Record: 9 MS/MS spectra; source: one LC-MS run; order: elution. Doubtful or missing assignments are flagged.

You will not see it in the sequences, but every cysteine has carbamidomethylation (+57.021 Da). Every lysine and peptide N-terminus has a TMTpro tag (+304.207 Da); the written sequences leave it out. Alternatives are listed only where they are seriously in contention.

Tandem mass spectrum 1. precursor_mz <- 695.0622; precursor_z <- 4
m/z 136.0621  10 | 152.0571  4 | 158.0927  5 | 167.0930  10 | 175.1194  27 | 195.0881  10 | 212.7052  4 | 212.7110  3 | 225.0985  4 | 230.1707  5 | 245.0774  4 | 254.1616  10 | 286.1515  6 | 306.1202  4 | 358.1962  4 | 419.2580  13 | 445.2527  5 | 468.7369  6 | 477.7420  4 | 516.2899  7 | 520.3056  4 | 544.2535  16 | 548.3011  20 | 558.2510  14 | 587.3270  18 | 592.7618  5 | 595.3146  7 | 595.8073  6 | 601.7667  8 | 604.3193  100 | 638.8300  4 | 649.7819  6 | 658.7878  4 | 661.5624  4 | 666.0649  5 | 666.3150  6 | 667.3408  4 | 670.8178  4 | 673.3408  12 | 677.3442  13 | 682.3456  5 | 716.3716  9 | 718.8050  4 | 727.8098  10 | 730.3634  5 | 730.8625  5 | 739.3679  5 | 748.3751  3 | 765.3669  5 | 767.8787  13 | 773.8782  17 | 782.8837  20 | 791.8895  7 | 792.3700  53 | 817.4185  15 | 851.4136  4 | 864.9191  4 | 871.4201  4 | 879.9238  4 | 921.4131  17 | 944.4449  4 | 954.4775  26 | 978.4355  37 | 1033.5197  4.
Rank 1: NEEDEGHSNSS[Phospho]PRHTEAAAAQR
Confidence: 0.98
Not ruled out: none found
Error: +2.7 ppm; Bonds covered: 17 of 21; From protein: Heterogeneous nuclear ribonucleoprotein D0 (Hnrnpd, Q60668); Organism: Mus musculus
What each peak is: [(158.0927, "y1-NH3"), (167.0930, "internal GH-CO"), (175.1194, "y1"), (195.0881, "internal GH"), (225.0985, "internal HS"), (245.0774, "internal ED"), (254.1616, "internal PR"), (286.1515, "y2-NH3"), (419.2580, "b1"), (445.2527, "y4"), (468.7369, "y9-H2O++"), (477.7420, "y9++"), (516.2899, "y5"), (520.3056, "a2"), (548.3011, "b2"), (558.2510, "b7++"), (587.3270, "y6"), (592.7618, "b8-H2O++"), (595.3146, "y11-H2O++"), (595.8073, "y11-NH3++"), (601.7667, "b8++"), (604.3193, "y11++"), (638.8300, "y12-H3PO4++"), (649.7819, "b9-H2O++"), (658.7878, "b9++"), (677.3442, "b3"), (682.3456, "y13-H3PO4++"), (716.3716, "y7"), (739.3679, "y14-H3PO4++"), (782.8837, "y15-H3PO4++"), (792.3700, "b4"), (817.4185, "y8"), (851.4136, "y16-H3PO4++"), (879.9238, "y17-H3PO4++"), (921.4131, "b5"), (944.4449, "y18-H3PO4++"), (954.4775, "y9"), (978.4355, "b6")]

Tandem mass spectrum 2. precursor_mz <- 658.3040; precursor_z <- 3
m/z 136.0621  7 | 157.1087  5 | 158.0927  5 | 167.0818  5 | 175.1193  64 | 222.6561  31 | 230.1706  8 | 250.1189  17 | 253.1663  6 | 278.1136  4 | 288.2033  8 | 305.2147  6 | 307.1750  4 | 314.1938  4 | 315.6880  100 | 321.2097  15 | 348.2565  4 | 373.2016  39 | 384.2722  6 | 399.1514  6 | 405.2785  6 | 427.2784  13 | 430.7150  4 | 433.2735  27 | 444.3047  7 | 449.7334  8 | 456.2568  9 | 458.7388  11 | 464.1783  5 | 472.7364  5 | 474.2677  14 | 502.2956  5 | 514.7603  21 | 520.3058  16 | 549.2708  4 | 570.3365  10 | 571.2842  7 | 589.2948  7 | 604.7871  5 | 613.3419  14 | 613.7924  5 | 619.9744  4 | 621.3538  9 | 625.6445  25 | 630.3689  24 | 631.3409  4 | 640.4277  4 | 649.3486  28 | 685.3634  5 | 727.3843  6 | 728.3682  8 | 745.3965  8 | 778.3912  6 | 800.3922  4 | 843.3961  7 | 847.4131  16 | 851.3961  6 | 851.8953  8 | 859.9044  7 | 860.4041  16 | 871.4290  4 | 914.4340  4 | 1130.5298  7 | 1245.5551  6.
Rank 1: QSEES[Phospho]PADDGELRR
Confidence: 0.99
Not ruled out: none found
Error: +2.1 ppm; Bonds covered: 10 of 13; From protein: Transcriptional regulator ATRX (Atrx, Q61687); Organism: Mus musculus
What each peak is: [(157.1087, "y1-H2O"), (158.0927, "y1-NH3"), (175.1193, "y1"), (222.6561, "y3++"), (305.2147, "intact tag"), (307.1750, "y5-NH3++"), (314.1938, "y2-NH3"), (315.6880, "y5++"), (373.2016, "y6++"), (399.1514, "internal PADD"), (405.2785, "a1"), (427.2784, "y3-NH3"), (430.7150, "y7++"), (433.2735, "b1"), (444.3047, "y3"), (456.2568, "internal GELR"), (502.2956, "b2-H2O"), (514.7603, "y9++"), (520.3058, "b2"), (549.2708, "y10-H3PO4++"), (613.3419, "y5-NH3"), (613.7924, "y11-H3PO4++"), (621.3538, "a3"), (625.6445, "precursor-H3PO4+++"), (630.3689, "y5"), (631.3409, "b3-H2O"), (649.3486, "b3"), (727.3843, "y6-H2O"), (728.3682, "y6-NH3"), (745.3965, "y6"), (778.3912, "b4"), (843.3961, "y7-NH3"), (847.4131, "b5-H3PO4"), (914.4340, "y8-NH3"), (1130.5298, "b8-H3PO4"), (1245.5551, "b9-H3PO4")]

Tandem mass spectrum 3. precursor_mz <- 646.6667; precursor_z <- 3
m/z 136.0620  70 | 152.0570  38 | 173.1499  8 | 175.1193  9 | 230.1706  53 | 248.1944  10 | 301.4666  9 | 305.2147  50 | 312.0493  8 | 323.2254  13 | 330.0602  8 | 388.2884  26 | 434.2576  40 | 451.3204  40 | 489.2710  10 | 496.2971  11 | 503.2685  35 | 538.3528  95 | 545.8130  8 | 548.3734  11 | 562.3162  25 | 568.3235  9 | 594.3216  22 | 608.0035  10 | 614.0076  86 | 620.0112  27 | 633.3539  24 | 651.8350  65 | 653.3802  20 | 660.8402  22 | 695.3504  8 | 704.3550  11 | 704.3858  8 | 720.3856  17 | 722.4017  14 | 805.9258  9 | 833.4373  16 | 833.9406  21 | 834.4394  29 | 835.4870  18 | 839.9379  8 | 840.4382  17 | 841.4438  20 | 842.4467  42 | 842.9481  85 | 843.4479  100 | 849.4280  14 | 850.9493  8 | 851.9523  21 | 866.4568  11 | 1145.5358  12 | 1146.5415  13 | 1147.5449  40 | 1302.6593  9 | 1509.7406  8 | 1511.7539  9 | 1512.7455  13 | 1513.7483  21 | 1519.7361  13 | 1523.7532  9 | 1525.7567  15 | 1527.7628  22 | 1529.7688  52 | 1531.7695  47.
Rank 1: EQASERLS[Phospho]DSK
Confidence: 0.99
Not ruled out: none found
Error: +1.6 ppm; Bonds covered: 9 of 10; From protein: Small subunit processome component 20 homolog (Utp20, Q5XG71); Organism: Mus musculus
What each peak is: [(305.2147, "intact tag"), (434.2576, "b1"), (451.3204, "y1"), (496.2971, "y6-H3PO4++"), (503.2685, "b6++"), (538.3528, "y2"), (562.3162, "b2"), (594.3216, "b8-H3PO4++"), (614.0076, "precursor-H3PO4+++"), (633.3539, "b3"), (651.8350, "b9-H3PO4++"), (653.3802, "y3"), (695.3504, "b10-H3PO4++"), (720.3856, "b4"), (722.4017, "y4-H3PO4"), (835.4870, "y5-H3PO4"), (849.4280, "b5"), (1302.6593, "b9-H3PO4")]

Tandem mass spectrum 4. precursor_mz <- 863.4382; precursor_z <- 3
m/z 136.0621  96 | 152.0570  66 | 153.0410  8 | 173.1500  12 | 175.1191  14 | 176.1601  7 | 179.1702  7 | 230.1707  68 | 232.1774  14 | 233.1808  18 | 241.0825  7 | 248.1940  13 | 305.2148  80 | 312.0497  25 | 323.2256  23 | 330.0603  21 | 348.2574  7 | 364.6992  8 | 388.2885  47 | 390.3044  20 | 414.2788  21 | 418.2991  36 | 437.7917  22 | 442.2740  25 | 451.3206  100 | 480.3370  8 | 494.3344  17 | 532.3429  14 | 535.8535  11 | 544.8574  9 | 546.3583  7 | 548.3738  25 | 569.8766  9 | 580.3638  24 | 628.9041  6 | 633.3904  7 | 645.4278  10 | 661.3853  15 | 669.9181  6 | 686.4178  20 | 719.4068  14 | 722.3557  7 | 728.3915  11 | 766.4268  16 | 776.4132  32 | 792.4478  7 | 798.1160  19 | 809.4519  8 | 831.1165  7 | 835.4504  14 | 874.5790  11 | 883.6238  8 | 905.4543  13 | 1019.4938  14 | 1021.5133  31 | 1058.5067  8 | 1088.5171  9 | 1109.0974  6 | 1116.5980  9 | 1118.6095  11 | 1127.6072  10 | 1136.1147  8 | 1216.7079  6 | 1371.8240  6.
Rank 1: LNEDENS[Phospho]AEM[Oxidation]ATKK
Confidence: 0.60
Not ruled out: LNEDENSAEM[Oxidation]AT[Phospho]KK, probability 0.30
From protein: Sialoadhesin (Siglec1, Q62230); Organism: Mus musculus
What each peak is (top candidate): [(305.2148, "intact tag"), (390.3044, "a1"), (418.2991, "b1"), (451.3206, "y1"), (532.3429, "b2"), (633.3904, "a3"), (661.3853, "b3"), (776.4132, "b4"), (883.6238, "y2"), (905.4543, "b5"), (1019.4938, "b6"), (1088.5171, "b7-H3PO4")]

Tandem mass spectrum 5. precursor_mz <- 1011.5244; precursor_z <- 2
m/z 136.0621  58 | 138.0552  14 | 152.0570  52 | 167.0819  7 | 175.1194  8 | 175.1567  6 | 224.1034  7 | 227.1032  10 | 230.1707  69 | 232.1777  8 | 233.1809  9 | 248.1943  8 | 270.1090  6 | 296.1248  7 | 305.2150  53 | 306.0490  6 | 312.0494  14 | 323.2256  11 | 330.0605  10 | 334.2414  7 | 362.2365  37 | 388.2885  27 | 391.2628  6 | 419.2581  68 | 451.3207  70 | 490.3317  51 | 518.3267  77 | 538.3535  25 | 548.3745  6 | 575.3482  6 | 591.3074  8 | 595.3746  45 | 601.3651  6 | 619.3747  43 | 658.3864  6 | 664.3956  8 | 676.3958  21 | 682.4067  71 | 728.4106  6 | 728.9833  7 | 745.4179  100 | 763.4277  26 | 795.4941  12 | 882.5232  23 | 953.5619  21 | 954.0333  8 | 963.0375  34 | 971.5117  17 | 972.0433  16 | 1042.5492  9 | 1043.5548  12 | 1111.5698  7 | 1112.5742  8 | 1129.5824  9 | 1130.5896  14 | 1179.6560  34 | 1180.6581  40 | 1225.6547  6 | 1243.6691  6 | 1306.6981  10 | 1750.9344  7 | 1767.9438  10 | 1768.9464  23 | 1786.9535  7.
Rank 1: GGVTGS[Phospho]PEASISGSK
Confidence: 0.99
Not ruled out: none found
Error: +0.7 ppm; Bonds covered: 13 of 14; From protein: AHNAK nucleoprotein (Ahnak, E9Q616); Organism: Mus musculus
What each peak is: [(227.1032, "internal PE"), (305.2150, "intact tag"), (334.2414, "a1"), (362.2365, "b1"), (391.2628, "a2"), (419.2581, "b2"), (451.3207, "y1"), (490.3317, "a3"), (518.3267, "b3"), (538.3535, "y2"), (595.3746, "y3"), (601.3651, "b4-H2O"), (619.3747, "b4"), (658.3864, "b5-H2O"), (664.3956, "y4-H2O"), (676.3958, "b5"), (682.4067, "y4"), (745.4179, "b6-H3PO4"), (795.4941, "y5"), (882.5232, "y6"), (953.5619, "y7"), (971.5117, "b8-H3PO4"), (1042.5492, "b9-H3PO4"), (1043.5548, "b9-H3PO4 13C"), (1129.5824, "b10-H3PO4"), (1179.6560, "y9"), (1180.6581, "y9 13C")]

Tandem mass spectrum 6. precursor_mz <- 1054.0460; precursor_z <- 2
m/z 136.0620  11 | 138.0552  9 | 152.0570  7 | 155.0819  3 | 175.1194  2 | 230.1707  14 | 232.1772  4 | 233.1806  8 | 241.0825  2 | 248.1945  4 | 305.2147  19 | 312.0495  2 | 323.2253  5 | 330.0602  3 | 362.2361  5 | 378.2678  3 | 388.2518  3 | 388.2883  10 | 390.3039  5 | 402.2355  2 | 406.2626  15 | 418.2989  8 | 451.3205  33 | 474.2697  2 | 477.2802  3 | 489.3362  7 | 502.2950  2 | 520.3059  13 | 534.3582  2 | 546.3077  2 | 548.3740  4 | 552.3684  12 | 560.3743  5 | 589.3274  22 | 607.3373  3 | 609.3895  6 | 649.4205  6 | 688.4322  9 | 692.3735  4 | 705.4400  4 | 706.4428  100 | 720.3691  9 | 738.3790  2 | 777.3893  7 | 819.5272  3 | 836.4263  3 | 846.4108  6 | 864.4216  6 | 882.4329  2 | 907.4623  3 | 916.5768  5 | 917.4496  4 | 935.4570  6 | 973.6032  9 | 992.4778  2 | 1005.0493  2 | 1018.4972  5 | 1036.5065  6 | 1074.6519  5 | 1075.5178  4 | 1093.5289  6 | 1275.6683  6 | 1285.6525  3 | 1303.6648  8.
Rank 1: TNSMGS[Phospho]ATGPLPGTK
Confidence: 0.75
Not ruled out: TNS[Phospho]MGSATGPLPGTK, probability 0.15; TNSMGSAT[Phospho]GPLPGTK, probability 0.05
What each peak is (top candidate): [(155.0819, "internal GP"), (305.2147, "intact tag"), (378.2678, "a1"), (406.2626, "b1"), (451.3205, "y1"), (502.2950, "b2-H2O"), (520.3059, "b2"), (534.3582, "y2-H2O"), (552.3684, "y2"), (589.3274, "b3-H2O"), (607.3373, "b3"), (609.3895, "y3"), (688.4322, "y4-H2O"), (706.4428, "y4"), (720.3691, "b4-H2O"), (738.3790, "b4"), (777.3893, "b5-H2O"), (819.5272, "y5"), (864.4216, "b6-H3PO4"), (916.5768, "y6"), (935.4570, "b7-H3PO4"), (973.6032, "y7"), (1005.0493, "precursor-H3PO4++"), (1036.5065, "b8-H3PO4"), (1074.6519, "y8"), (1093.5289, "b9-H3PO4"), (1303.6648, "b11-H3PO4")]

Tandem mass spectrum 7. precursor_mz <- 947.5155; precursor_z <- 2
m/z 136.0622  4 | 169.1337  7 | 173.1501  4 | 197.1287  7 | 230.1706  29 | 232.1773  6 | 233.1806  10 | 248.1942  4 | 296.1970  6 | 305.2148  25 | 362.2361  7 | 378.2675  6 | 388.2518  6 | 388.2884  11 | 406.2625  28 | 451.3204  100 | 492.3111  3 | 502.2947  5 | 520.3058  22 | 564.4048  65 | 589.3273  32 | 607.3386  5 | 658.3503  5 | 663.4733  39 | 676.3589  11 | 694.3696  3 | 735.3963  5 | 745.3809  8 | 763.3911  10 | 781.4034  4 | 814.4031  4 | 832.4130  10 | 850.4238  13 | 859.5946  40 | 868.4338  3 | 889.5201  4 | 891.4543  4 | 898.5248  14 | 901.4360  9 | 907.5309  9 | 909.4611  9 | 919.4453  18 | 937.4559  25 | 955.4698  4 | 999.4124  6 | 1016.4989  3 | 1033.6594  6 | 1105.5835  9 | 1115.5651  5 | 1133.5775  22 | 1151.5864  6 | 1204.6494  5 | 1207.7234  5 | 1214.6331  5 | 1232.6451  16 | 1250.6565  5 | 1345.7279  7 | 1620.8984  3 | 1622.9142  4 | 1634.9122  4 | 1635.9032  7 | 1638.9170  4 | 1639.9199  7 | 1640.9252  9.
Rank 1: TNSSSSS[Phospho]PVVLK
Confidence: 0.90
Not ruled out: none found
Error: +3.1 ppm; Bonds covered: 10 of 11; From protein: BRCA2-interacting transcriptional repressor EMSY (Emsy, Q8BMB0); Organism: Mus musculus
What each peak is: [(169.1337, "internal PV-CO"), (197.1287, "internal PV"), (296.1970, "internal PVV"), (305.2148, "intact tag"), (378.2675, "a1"), (406.2625, "b1"), (451.3204, "y1"), (492.3111, "a2"), (502.2947, "b2-H2O"), (520.3058, "b2"), (564.4048, "y2"), (589.3273, "b3-H2O"), (607.3386, "b3"), (663.4733, "y3"), (676.3589, "b4-H2O"), (694.3696, "b4"), (763.3911, "b5-H2O"), (781.4034, "b5"), (850.4238, "b6-H2O"), (859.5946, "y5"), (868.4338, "b6"), (898.5248, "precursor-H3PO4++"), (937.4559, "b7-H3PO4"), (1133.5775, "b9-H3PO4"), (1232.6451, "b10-H3PO4"), (1345.7279, "b11-H3PO4")]

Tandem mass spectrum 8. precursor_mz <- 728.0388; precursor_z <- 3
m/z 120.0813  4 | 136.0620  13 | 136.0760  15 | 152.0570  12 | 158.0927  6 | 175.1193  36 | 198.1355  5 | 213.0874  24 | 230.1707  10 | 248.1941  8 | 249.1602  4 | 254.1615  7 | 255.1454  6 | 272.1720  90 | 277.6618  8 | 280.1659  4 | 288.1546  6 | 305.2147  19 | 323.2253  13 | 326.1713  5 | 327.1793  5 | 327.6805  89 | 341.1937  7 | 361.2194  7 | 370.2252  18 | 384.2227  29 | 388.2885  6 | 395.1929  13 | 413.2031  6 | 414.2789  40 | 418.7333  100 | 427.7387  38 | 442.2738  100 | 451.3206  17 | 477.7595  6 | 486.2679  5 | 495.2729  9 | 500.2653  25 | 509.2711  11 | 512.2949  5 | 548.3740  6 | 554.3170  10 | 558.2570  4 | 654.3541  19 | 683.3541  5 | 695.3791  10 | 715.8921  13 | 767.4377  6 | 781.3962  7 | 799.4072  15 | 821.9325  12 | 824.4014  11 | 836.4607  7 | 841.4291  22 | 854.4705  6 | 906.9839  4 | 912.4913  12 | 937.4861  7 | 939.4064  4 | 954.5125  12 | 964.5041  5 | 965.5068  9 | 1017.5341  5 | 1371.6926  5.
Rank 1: HPDISYILGTEGRS[Phospho]PR
Confidence: 0.99
Not ruled out: none found
Error: +1.9 ppm; Bonds covered: 8 of 15; From protein: Nuclear pore complex protein Nup107 (Nup107, Q8BH74); Organism: Mus musculus
What each peak is: [(136.0760, "imm(Y)"), (158.0927, "y1-NH3"), (175.1193, "y1"), (213.0874, "internal PD"), (254.1615, "y2-H2O"), (255.1454, "y2-NH3"), (272.1720, "y2"), (277.6618, "y5-H3PO4++"), (305.2147, "intact tag"), (326.1713, "internal PDI"), (327.6805, "b3++"), (341.1937, "y3-H3PO4"), (384.2227, "b4++"), (413.2031, "internal PDIS"), (414.2789, "a1"), (418.7333, "b5-H2O++"), (427.7387, "b5++"), (442.2738, "b1"), (477.7595, "y9-H3PO4++"), (500.2653, "b6-H2O++"), (509.2711, "b6++"), (554.3170, "y5-H3PO4"), (654.3541, "b3"), (683.3541, "y6-H3PO4"), (695.3791, "precursor-H3PO4+++"), (715.8921, "y13-H3PO4++"), (767.4377, "b4"), (821.9325, "y15-H3PO4++"), (836.4607, "b5-H2O"), (841.4291, "y8-H3PO4"), (854.4705, "b5"), (906.9839, "b14-H3PO4++"), (939.4064, "y8"), (954.5125, "y9-H3PO4"), (1017.5341, "b6")]

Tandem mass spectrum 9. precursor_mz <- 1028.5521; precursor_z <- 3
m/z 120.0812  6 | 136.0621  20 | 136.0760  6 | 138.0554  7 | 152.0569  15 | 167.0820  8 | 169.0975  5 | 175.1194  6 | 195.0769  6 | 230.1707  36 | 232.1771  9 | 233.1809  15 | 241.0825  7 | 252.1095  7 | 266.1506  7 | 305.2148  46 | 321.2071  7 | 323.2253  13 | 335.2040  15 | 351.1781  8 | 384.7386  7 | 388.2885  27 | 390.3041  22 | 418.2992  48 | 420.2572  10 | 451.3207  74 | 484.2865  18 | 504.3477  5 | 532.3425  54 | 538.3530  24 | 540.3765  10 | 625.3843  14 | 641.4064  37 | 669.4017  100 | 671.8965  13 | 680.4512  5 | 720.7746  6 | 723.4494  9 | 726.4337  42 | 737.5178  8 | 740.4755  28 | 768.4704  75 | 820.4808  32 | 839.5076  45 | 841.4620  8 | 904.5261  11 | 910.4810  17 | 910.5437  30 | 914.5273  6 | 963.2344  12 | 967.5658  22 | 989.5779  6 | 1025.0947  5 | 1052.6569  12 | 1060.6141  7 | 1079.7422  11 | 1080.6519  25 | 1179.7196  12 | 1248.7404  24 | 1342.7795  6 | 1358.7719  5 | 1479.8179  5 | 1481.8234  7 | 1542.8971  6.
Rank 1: LNHVAAGLVS[Phospho]PSLKS[Phospho]DTSSK
Confidence: 0.99
Not ruled out: none found
Error: +1.9 ppm; Bonds covered: 14 of 19; From protein: Serine and arginine-rich splicing factor 11 (Srsf11, E9Q6E5); Organism: Mus musculus
What each peak is: [(252.1095, "internal NH"), (305.2148, "intact tag"), (335.2040, "b3++"), (351.1781, "internal NHV"), (384.7386, "b4++"), (390.3041, "a1"), (418.2992, "b1"), (420.2572, "b5++"), (451.3207, "y1"), (484.2865, "b7++"), (504.3477, "a2"), (532.3425, "b2"), (538.3530, "y2"), (625.3843, "y3"), (641.4064, "a3"), (669.4017, "b3"), (671.8965, "y7-H3PO4++"), (726.4337, "y4"), (740.4755, "a4"), (768.4704, "b4"), (820.4808, "y10-H3PO4++"), (839.5076, "b5"), (841.4620, "y5"), (910.4810, "y6-H3PO4"), (910.5437, "b6"), (967.5658, "b7"), (1052.6569, "a8"), (1080.6519, "b8"), (1179.7196, "b9"), (1248.7404, "b10-H3PO4"), (1342.7795, "y7-H3PO4"), (1542.8971, "y9-H3PO4")]

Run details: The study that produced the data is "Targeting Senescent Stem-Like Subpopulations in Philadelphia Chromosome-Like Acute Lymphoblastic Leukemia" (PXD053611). Sample: Mus musculus. Experimental condition: run type: fraction series; material: leukemia cells from xenograft; health: CRLF2-rearranged Ph-like B-cell acute lymphoblastic leukemia; treatment: ruxolitinib in vivo; extract: TiO2 phosphopeptide enrichment; mixed channels: ruxolitinib 0, 3, 7, 28, 56 days in two xenograft models; fraction: 3. Enzymatic digestion was performed using trypsin. Spectra from Q Exactive HF, fragmentation method HCD.